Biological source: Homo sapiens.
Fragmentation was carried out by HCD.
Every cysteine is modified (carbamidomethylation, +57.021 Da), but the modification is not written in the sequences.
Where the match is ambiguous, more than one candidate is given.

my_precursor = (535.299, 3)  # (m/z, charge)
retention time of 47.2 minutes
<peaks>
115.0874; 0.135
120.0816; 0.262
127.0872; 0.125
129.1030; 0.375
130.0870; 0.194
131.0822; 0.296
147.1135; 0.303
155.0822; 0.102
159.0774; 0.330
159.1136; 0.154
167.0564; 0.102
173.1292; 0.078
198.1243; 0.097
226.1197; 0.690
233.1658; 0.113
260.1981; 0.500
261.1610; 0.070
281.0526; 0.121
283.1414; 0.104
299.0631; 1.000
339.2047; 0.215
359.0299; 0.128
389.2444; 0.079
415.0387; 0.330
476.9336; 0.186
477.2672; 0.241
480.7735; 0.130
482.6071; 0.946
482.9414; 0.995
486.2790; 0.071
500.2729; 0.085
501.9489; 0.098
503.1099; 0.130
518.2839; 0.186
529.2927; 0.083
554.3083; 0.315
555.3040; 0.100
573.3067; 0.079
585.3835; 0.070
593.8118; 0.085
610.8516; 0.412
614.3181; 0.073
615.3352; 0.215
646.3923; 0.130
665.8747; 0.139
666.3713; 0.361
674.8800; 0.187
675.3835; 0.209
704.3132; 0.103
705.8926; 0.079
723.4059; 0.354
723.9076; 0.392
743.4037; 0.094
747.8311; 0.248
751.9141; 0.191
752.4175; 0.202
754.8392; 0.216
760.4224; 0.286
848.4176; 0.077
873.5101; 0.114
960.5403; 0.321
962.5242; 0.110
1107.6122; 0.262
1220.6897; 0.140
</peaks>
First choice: TGPQLFSLNKEELK
Confidence: 99%
Source protein: Epidermal growth factor receptor kinase substrate 8-like protein 2 (EPS8L2, Q9H6S3); Residues: 654-667; Protein's organism: Homo sapiens; Order not shown by the fragments: N9-K10
Labelled peaks:
<peaks>
115.0874; 0.135 "?"
120.0816; 0.262 "imm F"
127.0872; 0.125 "?"
129.1030; 0.375 "y1-H2O"
130.0870; 0.194 "y1-NH3"
131.0822; 0.296 "a2"
147.1135; 0.303 "y1"
155.0822; 0.102 "?"
159.0774; 0.330 "b2"
159.1136; 0.154 "?"
167.0564; 0.102 "?"
173.1292; 0.078 "?"
198.1243; 0.097 "?"
226.1197; 0.690 "?"
233.1658; 0.113 "?"
260.1981; 0.500 "y2"
261.1610; 0.070 "?"
281.0526; 0.121 "?"
283.1414; 0.104 "int. GPQ"
299.0631; 1.000 "?"
339.2047; 0.215 "int. PQL"
359.0299; 0.128 "?"
389.2444; 0.079 "y3"
415.0387; 0.330 "?"
476.9336; 0.186 "?"
477.2672; 0.241 "?"
480.7735; 0.130 "y8++"
482.6071; 0.946 "y12+++"
482.9414; 0.995 "y12+++ 13C"
486.2790; 0.071 "?"
500.2729; 0.085 "y4-H2O"
501.9489; 0.098 "?"
503.1099; 0.130 "?"
518.2839; 0.186 "y4"
529.2927; 0.083 "p-H2O+++"
554.3083; 0.315 "y9++"
555.3040; 0.100 "?"
573.3067; 0.079 "int. PQLFS"
585.3835; 0.070 "?"
593.8118; 0.085 "?"
610.8516; 0.412 "y10++"
614.3181; 0.073 "?"
615.3352; 0.215 "?"
646.3923; 0.130 "?"
665.8747; 0.139 "y11-H2O++"
666.3713; 0.361 "y11-NH3++"
674.8800; 0.187 "y11++"
675.3835; 0.209 "y11++ 13C"
704.3132; 0.103 "?"
705.8926; 0.079 "?"
723.4059; 0.354 "y12++"
723.9076; 0.392 "y12++ 13C"
743.4037; 0.094 "y6-NH3"
747.8311; 0.248 "?"
751.9141; 0.191 "y13++"
752.4175; 0.202 "y13++ 13C"
754.8392; 0.216 "?"
760.4224; 0.286 "y6"
848.4176; 0.077 "?"
873.5101; 0.114 "y7"
960.5403; 0.321 "y8"
962.5242; 0.110 "?"
1107.6122; 0.262 "y9"
1220.6897; 0.140 "y10"
</peaks>